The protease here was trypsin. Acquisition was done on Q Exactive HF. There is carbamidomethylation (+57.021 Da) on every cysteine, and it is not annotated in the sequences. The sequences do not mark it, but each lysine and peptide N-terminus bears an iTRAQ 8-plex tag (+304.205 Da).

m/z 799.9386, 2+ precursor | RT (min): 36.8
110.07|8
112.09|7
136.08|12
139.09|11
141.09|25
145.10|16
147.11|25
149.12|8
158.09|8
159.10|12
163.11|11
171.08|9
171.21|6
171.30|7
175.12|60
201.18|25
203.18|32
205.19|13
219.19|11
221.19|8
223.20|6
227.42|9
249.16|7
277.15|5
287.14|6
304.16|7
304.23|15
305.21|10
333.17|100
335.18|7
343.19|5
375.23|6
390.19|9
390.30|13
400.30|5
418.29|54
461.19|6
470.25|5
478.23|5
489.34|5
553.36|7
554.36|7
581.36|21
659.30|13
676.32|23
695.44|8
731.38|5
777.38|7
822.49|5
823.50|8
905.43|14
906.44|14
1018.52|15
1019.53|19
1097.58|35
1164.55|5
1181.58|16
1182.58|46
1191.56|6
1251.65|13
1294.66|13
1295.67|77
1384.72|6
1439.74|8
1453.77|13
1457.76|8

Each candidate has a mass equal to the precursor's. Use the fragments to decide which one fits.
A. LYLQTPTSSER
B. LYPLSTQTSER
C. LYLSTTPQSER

Answer: A, LYLQTPTSSER.

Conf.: 99%
Interpreted peaks:
112.09	R-NH3 immonium
136.08	Y immonium
158.09	y1-NH3
175.12	y1
287.14	y2-NH3
304.16	y2
343.19	int. LQT
390.30	a1
418.29	b1
461.19	y4-NH3
478.23	y4
553.36	a2
581.36	b2
659.30	y6-NH3
676.32	y6
777.38	y7
822.49	b4
905.43	y8
906.44	y8 isotope
1018.52	y9
1019.53	y9 isotope
1164.55	y10-NH3
1181.58	y10